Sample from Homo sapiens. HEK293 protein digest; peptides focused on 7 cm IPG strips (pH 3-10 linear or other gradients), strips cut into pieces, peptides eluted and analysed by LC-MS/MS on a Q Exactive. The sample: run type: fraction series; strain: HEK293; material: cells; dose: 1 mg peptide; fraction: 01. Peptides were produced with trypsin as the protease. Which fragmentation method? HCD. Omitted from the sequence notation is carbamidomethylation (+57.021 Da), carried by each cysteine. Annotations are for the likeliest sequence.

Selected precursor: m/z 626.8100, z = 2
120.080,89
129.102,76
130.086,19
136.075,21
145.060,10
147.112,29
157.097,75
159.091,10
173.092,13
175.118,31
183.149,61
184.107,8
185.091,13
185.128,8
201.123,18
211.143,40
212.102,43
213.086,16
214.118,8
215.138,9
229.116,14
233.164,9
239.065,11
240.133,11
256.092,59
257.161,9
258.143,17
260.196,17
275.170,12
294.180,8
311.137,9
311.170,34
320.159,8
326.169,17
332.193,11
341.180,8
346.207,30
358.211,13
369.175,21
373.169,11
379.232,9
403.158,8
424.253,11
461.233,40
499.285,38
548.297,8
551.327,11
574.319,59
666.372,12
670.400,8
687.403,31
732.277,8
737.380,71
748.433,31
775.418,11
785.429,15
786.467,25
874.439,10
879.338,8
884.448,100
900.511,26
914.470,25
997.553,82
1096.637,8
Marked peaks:
y1: 147.112
y2: 275.170
y3: 346.207
y4: 461.233
y5: 574.319
y6: 737.380
y7: 884.448
b2: 256.092
b3: 369.175
y1-H2O: 129.102
y1-NH3: 130.086
y2-H2O: 257.161
y2-NH3: 258.143
a3: 341.180
internal-PL-CO: 183.149
internal-LD-CO: 201.123
internal-PL: 211.143
internal-LD: 229.116
internal-FY: 311.137
internal-PLF: 358.211
imm. F: 120.080
imm. Y: 136.075
ID: [Carbamyl]-DPLFYLDAQK
Posterior probability: 0.99
Modified residues: carbamylation on the N-terminus; Molecular formula: C58H85N13O18; Mass error: -6.5 ppm; Bonds covered: 8 of 9; From protein: Long-chain fatty acid transport protein 4 (SLC27A4, Q6P1M0); Neutral mass: 1251.605 Da; Order taken from the database: D1-P2